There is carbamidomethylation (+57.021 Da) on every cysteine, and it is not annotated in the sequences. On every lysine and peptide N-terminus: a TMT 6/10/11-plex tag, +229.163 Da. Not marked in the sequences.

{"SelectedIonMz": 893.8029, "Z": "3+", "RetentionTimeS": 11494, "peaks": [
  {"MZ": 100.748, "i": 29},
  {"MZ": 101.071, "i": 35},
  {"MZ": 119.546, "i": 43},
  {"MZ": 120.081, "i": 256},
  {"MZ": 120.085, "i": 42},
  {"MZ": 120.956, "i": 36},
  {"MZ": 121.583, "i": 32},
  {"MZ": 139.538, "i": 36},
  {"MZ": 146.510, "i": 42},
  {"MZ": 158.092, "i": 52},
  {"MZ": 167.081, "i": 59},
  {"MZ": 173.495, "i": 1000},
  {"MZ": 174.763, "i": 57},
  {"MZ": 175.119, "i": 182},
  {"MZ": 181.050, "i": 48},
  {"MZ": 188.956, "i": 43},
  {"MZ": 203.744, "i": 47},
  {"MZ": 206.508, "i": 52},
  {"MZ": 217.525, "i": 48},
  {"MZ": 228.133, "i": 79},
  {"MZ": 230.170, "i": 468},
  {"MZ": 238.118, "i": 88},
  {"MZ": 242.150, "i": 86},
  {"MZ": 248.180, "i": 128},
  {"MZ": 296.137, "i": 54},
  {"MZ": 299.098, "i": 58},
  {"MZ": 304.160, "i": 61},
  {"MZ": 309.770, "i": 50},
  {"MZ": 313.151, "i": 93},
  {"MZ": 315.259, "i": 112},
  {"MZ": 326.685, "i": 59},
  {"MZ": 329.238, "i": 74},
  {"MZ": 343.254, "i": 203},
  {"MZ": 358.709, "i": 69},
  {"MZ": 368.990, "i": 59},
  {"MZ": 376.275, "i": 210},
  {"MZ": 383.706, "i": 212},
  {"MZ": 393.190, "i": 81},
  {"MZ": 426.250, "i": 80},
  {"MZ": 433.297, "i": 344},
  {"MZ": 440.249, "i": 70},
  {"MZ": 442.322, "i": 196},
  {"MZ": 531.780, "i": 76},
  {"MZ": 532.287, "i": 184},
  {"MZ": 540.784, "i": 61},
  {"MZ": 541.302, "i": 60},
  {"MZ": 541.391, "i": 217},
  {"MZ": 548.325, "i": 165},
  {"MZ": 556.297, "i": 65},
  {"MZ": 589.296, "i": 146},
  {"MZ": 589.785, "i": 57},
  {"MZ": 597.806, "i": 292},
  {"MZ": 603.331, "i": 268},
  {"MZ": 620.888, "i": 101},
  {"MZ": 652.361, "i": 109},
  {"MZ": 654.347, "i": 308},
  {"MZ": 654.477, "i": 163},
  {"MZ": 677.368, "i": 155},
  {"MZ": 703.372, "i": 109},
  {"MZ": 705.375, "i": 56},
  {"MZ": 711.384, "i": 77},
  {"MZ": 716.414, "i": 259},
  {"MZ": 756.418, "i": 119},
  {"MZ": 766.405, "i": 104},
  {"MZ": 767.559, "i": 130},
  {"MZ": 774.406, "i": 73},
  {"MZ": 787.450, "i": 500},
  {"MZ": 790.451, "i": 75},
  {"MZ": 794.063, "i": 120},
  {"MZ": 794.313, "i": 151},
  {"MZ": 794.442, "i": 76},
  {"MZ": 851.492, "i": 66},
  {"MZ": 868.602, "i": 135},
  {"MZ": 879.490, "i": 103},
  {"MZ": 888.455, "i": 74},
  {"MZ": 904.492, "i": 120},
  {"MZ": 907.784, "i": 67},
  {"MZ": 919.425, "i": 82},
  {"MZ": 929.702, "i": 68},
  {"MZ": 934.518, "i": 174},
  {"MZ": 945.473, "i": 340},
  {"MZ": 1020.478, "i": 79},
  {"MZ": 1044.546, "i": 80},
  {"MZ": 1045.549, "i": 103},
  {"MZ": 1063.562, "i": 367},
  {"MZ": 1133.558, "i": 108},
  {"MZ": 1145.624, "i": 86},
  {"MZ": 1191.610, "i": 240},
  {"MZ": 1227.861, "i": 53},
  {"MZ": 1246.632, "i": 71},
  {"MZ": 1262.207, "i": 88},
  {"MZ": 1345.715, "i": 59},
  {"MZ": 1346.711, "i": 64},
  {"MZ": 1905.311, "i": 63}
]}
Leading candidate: SSQALAFEPSAGIFVGNAGATGLER 99%
PTMs: only the fixed ones
Error: +0.1 ppm
Cleavages seen: 14 of 24
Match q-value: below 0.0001
Measured neutral mass: 2678.387 Da
Fragment assignments:
* 175.12 = y1+ +R
* 304.16 = y2+ +E
* 703.37 = y7+
* 774.41 = y8+ +A
* 888.46 = y9+ +N
* 945.47 = y10+ +G
* 1044.55 = y11+ +V
* 1191.61 = y12+ +F
* 532.29 = b3+ +SSQ
* 603.33 = b4+ +A
* 716.41 = b5+ +L
* 787.45 = b6+ +A
* 934.52 = b7+ +F
* 1063.56 = b8+ +E
* 158.09 = y1-NH3+
* 1045.55 = b8-H2O+
* 242.15 = int(AGI)
* 313.15 = int(PSAG)
* 101.07 = immonium Q
* 120.08 = immonium F
* 230.17 = whole tag

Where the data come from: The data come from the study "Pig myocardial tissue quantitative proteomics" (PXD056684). The biological source of the sample is Sus scrofa domesticus. Cleavage enzyme: trypsin. Fragmentation by HCD; spectra measured on Orbitrap Fusion.